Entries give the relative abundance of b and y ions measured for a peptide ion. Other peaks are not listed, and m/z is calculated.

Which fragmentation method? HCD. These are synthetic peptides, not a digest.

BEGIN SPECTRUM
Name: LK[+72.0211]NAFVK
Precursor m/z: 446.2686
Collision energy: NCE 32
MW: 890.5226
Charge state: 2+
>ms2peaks
147.1128[54.2] (y1),246.1812[29.7] (y2),314.2074[32.5] (b2),373.2158[0.1] (b6 2+),389.7265[9.9] (y6 2+),393.2496[16.7] (y3),428.2504[10.9] (b3),464.2867[12.7] (y4),499.2875[16.2] (b4),578.3297[100.0] (y5)
646.3559[7.8] (b5),745.4243[2.0] (b6),778.4457[76.9] (y6)
END SPECTRUM

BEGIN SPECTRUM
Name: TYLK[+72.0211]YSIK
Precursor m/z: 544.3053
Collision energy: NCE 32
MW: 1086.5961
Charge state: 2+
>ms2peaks
147.1128[24.1] (y1),260.1969[4.0] (y2),265.1183[42.9] (b2),347.2289[18.5] (y3),355.7078[1.0] (y5 2+),378.2024[1.9] (b3),412.2498[5.4] (y6 2+),493.7815[4.8] (y7 2+),510.2922[38.7] (y4),578.3184[1.7] (b4)
710.4083[45.4] (y5),741.3818[0.5] (b5),823.4924[100.0] (y6),828.4138[1.0] (b6),941.4979[0.7] (b7),986.5557[5.7] (y7)
END SPECTRUM

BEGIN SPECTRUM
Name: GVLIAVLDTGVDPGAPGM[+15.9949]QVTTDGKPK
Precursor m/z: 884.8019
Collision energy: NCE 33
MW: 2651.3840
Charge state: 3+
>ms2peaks
147.1128[15.7] (y1),157.0972[27.5] (b2),244.1656[52.2] (y2),270.1812[100.0] (b3),383.2653[20.4] (b4),429.2820[25.2] (y4),454.3024[34.4] (b5),487.2693[5.1] (y9 2+),553.3708[24.8] (b6),637.8241[47.0] (y12 2+)
645.3566[10.4] (y6),673.3427[7.4] (y13 2+),746.4043[24.3] (y7),750.3798[77.0] (y15 2+),807.8932[13.5] (y16 2+),885.9382[68.0] (y18 2+),936.4620[6.5] (y19 2+),973.5313[11.1] (y9),1050.5176[6.6] (y21 2+),1153.6464[5.2] (b12)
1274.6409[89.4] (y12),1402.6995[7.1] (y14),1499.7522[50.9] (y15),1614.7792[7.6] (y16)
END SPECTRUM

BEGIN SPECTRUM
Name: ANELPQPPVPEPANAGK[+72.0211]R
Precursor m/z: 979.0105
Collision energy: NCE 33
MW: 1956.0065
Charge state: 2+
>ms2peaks
175.1190[11.9] (y1),186.0873[37.2] (b2),315.1299[78.3] (b3),375.2350[2.0] (y2),428.2140[21.1] (b4),432.2565[3.5] (y3),503.2936[3.8] (y4),506.2645[6.3] (y9 2+),525.2667[3.5] (b5),555.7988[1.5] (y10 2+)
604.3251[1.3] (y11 2+),617.3365[2.6] (y5),652.8515[100.0] (y12 2+),688.3737[0.9] (y6),765.4072[4.4] (y14 2+),785.4265[31.4] (y7),914.4690[2.1] (y8),946.4993[1.9] (b9),1011.5218[66.8] (y9),1110.5902[3.8] (y10)
1207.6429[23.7] (y11),1304.6957[85.0] (y12),1432.7543[2.4] (y13),1529.8070[23.9] (y14)
END SPECTRUM